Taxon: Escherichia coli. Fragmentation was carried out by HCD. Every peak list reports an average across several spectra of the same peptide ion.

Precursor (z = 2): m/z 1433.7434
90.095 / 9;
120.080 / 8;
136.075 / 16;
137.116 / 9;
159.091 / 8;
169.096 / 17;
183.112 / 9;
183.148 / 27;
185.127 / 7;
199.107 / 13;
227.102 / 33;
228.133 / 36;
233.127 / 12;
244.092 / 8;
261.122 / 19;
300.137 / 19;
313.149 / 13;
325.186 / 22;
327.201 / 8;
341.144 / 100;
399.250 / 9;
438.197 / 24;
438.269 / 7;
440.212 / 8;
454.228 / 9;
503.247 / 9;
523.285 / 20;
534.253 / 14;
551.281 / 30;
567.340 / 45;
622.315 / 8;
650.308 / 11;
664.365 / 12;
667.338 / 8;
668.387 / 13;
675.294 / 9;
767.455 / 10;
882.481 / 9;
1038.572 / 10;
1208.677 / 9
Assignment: LNVPEN[Deamidated]PIIPYIEGDGIGVDVTPAMLK[Deamidated] (confidence 0.55)
Labelled peaks: b2 at 228.133 | b3 at 327.201 | b6-H2O at 650.308 | imm(Y) at 136.075